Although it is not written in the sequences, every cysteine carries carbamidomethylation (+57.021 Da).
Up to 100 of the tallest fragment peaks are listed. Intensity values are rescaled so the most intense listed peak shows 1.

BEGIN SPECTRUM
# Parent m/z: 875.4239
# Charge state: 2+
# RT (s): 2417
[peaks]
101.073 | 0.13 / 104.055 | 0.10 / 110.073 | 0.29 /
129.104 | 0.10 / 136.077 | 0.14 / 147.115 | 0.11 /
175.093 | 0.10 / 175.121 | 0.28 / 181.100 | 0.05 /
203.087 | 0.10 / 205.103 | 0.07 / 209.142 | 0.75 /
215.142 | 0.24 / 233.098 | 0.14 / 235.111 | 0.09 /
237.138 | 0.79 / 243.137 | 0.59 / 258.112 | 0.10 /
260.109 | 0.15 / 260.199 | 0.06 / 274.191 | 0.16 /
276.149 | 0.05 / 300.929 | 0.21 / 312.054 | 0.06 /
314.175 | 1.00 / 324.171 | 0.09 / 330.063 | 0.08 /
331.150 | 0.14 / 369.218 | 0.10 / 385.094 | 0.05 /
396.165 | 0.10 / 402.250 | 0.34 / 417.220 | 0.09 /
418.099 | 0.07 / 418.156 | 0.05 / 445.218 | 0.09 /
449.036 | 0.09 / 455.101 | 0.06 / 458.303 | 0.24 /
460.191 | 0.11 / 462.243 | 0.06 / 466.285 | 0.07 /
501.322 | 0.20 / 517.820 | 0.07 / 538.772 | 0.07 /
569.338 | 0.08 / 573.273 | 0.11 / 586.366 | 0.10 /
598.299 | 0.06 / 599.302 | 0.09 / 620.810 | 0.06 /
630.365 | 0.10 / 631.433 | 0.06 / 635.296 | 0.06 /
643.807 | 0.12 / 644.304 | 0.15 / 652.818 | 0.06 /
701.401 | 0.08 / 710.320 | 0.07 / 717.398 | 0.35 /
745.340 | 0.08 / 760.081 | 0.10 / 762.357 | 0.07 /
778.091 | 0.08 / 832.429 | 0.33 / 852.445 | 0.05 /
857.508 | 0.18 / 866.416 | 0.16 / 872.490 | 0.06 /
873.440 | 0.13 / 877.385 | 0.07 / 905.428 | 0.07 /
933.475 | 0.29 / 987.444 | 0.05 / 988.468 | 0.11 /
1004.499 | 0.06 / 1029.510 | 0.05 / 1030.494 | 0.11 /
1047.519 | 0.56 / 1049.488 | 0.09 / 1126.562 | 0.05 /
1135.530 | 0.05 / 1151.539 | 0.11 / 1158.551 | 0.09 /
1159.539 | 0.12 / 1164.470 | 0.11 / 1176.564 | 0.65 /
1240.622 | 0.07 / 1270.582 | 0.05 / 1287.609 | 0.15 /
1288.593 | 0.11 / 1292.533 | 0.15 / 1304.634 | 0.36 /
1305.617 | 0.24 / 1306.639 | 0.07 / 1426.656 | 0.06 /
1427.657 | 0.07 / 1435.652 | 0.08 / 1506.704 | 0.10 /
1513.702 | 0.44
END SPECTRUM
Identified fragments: 147.115 [y1], 260.199 [y2], 458.303 [y4], 586.366 [y5], 701.401 [y6], 873.440 [y8], 988.468 [y9], 1151.539 [y10], 1426.656 [y12], 1513.702 [y13], 237.138 [b2], 324.171 [b3], 599.302 [b5], 762.357 [b6], 877.385 [b7], 1164.470 [b10], 1292.533 [b11], 129.104 [y1-H2O], 569.338 [y5-NH3], 745.340 [b6-NH3], 209.142 [a2], 866.416 [p-H2O++], 462.243 [int(VSFQ)], 101.073 [imm Q], 110.073 [imm H], 136.077 [imm Y], 1427.657 [y12 M+1]
Peptide candidates:
1. HVSFQYDGDDQPTLK (prob. 95%)
Modified residues: none; Elemental formula: C77H112N20O27; Mass error: +18.7 ppm; Share of listed intensity explained: 30%; Backbone bonds with an ion: 10 of 14; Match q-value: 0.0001
Looks chimeric with: LEAMQENTDSEVQVR [z=2] - 175.121 [y1], 243.137 [b2], 274.191 [y2], 314.175 [b3], 402.250 [y3], 445.218 [b4], 501.322 [y4], 573.273 [b5], 630.365 [y5], 717.398 [y6], 832.429 [y7], 933.475 [y8], 1047.519 [y9], 1176.564 [y10], 1506.704 [y13]

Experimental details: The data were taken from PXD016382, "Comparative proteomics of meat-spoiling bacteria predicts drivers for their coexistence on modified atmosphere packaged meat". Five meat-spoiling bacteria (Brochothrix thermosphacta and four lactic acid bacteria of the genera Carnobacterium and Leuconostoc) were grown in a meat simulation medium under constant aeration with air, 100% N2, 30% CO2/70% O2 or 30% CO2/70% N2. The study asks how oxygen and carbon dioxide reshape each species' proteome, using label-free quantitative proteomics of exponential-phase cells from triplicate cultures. Sample conditions: material: bacterial cells; medium: meat simulation medium; time: exponential growth phase. Proteins were proteolysed with trypsin. How were the spectra acquired? On Q Exactive HF-X, using HCD.